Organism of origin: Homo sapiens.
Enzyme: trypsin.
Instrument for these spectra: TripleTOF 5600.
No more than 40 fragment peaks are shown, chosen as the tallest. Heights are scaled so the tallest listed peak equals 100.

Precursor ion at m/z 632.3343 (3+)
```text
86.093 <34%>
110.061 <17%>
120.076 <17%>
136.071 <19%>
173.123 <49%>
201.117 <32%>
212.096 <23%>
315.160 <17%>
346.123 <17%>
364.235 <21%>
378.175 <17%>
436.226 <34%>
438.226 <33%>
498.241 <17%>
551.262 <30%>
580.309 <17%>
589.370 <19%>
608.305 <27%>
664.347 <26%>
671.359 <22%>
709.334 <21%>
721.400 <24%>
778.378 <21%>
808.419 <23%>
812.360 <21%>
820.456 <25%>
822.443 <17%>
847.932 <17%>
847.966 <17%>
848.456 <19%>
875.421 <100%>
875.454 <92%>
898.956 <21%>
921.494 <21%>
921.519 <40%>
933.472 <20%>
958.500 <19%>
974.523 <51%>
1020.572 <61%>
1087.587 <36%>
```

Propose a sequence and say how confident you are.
{"VTDEILHLVPNIDNFR": "very high"}

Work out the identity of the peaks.
y_3 at 436.226 | y_4 at 551.262 | y_5 at 664.347 | y_6 at 778.378 | y_7 at 875.421 | y_7++ at 438.226 | y_8 at 974.523 | y_9 at 1087.587 | y_14++ at 847.932 | b_6 at 671.359 | b_7 at 808.419 | b_8 at 921.494 | b_9 at 1020.572 | b_13-H2O++ at 721.400 | TDE internal at 346.123 | ILH internal at 364.235

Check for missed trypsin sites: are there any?
No, none.